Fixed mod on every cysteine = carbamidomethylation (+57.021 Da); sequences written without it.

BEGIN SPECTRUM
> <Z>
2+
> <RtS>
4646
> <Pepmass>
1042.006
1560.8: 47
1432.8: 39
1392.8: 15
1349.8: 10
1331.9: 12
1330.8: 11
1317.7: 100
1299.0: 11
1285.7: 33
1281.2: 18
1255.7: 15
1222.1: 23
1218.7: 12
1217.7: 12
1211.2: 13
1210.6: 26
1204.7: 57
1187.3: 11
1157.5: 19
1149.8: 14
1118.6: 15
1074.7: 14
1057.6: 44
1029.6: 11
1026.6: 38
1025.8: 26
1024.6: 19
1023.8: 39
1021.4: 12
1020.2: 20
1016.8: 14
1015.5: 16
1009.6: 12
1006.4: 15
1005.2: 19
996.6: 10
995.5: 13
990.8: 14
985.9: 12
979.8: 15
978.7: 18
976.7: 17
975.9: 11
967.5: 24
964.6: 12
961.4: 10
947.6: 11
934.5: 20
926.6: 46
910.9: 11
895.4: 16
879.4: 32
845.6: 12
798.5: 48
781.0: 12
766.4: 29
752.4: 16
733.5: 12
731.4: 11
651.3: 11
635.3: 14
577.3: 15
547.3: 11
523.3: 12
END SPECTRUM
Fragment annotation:
mz,ion
523.3,y4
651.3,y6
766.4,y7
798.5,b7
879.4,y8
926.6,b8
1026.6,y9
1029.6,a9
1057.6,b9
1157.5,y10
1204.7,b10
1285.7,y11
1317.7,b11
1432.8,b12
1560.8,b14
Proposed peptides: {"DLARQTIQMFIDGAFDEL": 0.90}
PTMs: none; Molecular formula: C92H143N23O30S; Calculated mass: 2082.0092 Da; Intensity explained: 43%; Cleavages seen: 7 of 17; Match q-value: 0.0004; Measured neutral mass: 2081.997 Da; Termini: one end was not made by the enzyme; Order not fixed by the main ion series: D1-I7, G13-A14, F15-L18

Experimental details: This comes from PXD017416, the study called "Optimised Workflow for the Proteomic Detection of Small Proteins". Source organism: Bacillus subtilis subsp. subtilis str. 168. The sample: strain: 168 trp+; material: cells (intracellular proteins); extract: Lys-C digest; method: LTQ Orbitrap Elite, CID. The spectra were recorded with CID fragmentation. Expect fragment mass errors of up to 0.5 m/z.